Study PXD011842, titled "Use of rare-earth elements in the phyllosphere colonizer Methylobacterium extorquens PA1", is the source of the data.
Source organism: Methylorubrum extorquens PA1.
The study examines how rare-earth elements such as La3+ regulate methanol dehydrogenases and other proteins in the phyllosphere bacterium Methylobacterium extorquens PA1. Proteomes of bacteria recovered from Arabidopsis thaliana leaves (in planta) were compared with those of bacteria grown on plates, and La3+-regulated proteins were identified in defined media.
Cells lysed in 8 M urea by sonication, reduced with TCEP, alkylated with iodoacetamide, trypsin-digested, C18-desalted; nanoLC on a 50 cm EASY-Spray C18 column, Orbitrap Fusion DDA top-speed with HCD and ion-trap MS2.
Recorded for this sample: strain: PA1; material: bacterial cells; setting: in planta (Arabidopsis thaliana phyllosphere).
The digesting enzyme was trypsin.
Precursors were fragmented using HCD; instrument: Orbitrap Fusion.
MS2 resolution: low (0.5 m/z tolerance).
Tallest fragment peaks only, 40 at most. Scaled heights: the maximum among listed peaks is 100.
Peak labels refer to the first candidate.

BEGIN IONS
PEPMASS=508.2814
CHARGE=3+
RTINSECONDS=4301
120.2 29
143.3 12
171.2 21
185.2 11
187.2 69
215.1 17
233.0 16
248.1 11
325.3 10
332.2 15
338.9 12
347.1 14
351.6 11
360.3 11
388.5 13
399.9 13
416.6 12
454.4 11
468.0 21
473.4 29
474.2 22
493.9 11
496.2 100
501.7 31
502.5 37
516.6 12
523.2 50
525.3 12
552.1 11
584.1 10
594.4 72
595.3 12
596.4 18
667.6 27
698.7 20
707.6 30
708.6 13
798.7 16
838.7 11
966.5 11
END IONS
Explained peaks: 248.1 y2, 523.2 y4, 594.4 y5, 707.6 y6, 966.5 y9, 215.1 b2, 399.9 b9-18^2, 187.2 a2, 596.4 b7-18 or y12-18^2, 502.5 p-18^3, 120.2 F immonium, 595.3 y5 13C, 708.6 y6 13C
Possible identities: {"TIVAATGAMLAFQTK": "almost certain, 99%"}
Chemical formula: C68H115N17O20S
Monoisotopic mass: 1521.8225 Da
Precursor error: -0.1 ppm
Share of listed intensity explained: 43%
Bonds covered: 6 of 14
Protein: ABC transporter substrate-binding protein (KEC54_18390, A0AAX3WC50)
Location: 303-317
Organism: Methylorubrum extorquens
Precursor neutral mass: 1521.822 Da